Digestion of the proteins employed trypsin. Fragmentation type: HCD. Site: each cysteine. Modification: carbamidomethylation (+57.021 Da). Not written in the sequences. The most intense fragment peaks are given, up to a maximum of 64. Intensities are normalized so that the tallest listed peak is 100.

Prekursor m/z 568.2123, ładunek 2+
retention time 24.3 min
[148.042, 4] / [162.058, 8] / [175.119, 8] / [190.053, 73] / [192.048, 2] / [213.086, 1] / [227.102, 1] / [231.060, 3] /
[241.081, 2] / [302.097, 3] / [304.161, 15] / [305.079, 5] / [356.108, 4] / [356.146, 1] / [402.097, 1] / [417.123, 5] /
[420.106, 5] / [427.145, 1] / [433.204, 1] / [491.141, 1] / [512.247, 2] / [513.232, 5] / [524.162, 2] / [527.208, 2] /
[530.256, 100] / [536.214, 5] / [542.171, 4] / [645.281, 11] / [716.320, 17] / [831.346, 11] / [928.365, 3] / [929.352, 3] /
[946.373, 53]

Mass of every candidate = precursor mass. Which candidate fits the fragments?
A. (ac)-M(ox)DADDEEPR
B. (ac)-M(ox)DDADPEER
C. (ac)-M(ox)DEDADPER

Answer: B, (ac)-M(ox)DDADPEER. How many b and y ions match? 8 for A, 12 for B and 6 for C.

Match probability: 99%
Fragment annotation:
ion	m/z
a1	162.058
y1	175.119
b1	190.053
internal DP	213.086
internal PE	227.102
internal DD	231.060
b2-CH4SO	241.081
internal DDA	302.097
y2	304.161
b2	305.079
b3-CH4SO	356.108
internal PEE	356.146
b3-H2O	402.097
internal DDAD	417.123
b3	420.106
b4-CH4SO	427.145
y3	433.204
b4	491.141
y4-H2O	512.247
y4-NH3	513.232
y4	530.256
precursor-CH4SO(2+)	536.214
b5-CH4SO	542.171
y5	645.281
y6	716.320
y7	831.346
y8-H2O	928.365
y8-NH3	929.352
y8	946.373